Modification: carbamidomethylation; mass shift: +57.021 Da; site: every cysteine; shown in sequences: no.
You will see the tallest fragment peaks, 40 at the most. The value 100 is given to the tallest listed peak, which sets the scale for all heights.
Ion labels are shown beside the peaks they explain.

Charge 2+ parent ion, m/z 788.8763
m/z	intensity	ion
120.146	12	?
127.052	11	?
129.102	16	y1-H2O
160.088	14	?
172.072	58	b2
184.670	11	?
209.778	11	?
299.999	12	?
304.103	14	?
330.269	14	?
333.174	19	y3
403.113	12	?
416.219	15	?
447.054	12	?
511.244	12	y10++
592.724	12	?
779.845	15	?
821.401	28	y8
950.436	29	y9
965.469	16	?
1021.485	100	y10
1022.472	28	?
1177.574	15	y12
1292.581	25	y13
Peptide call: GNLDGVAESSNSLGEK
Assignment confidence: strong
Elemental formula: C63H105N19O28
Calculated mass: 1575.7376 Da
Bonds covered: 7 of 15
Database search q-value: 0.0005
Neutral mass: 1575.738 Da
Residues the ladder does not order: G1-N2, G5-V6, S9-L13, G14-K16

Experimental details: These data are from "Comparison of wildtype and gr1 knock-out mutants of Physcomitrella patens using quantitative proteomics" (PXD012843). Organism: Physcomitrium patens. Recorded for this sample: material: protonema; treatment: low light; mixed genotypes: wild type background (plastid roGFP2 sensor line) and gr1 knockout. The digesting enzyme was trypsin. Note that the data were acquired on Q Exactive with HCD fragmentation.